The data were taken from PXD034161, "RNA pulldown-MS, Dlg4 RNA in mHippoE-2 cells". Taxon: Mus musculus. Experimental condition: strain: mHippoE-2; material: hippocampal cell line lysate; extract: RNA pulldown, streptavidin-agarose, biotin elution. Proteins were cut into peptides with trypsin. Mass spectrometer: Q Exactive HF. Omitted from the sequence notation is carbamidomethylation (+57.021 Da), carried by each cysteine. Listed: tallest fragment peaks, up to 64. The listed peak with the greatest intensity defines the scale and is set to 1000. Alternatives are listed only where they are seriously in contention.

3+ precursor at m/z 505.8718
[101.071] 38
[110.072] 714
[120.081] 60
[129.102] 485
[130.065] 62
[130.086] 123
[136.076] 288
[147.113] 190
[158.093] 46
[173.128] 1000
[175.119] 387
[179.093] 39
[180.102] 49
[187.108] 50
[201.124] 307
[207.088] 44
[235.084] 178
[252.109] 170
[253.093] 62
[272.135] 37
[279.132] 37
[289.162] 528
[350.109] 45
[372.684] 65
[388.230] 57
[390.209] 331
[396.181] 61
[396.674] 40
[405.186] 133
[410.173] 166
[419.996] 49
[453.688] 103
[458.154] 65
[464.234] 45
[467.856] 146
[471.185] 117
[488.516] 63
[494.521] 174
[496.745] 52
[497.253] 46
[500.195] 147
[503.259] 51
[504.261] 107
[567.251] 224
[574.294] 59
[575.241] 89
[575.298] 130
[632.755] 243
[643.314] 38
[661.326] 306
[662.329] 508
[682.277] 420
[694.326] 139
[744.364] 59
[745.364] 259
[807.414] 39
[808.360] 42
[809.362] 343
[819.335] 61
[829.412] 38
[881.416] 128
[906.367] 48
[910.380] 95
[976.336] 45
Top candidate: NHDGWSHDYDNR, 99%
PTMs: none | Molecular formula: C63H82N22O23 | Theoretical neutral mass: 1514.5923 Da | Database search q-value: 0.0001 | Organism: Mus musculus
Fragment assignments:
immonium H: 110.072
y2: 289.162
y5: 682.277
y1: 175.119
immonium Y: 136.076
y10(2+): 632.755
y4: 567.251
b2-17: 235.084
b2: 252.109
y6(2+): 410.173
p-17(3+): 500.195
y11(3+): 467.856
y7(2+): 453.688
y9(2+): 575.241
y6: 819.335
y7: 906.367
y1-17: 158.093
b3-17: 350.109
y2-17: 272.135
Apparently also in the isolation window: SLM[Oxidation]SADNVR (2+), giving b2 201.124, y3 388.230, y4 503.259, y5 574.294, y6 661.326, y7 808.360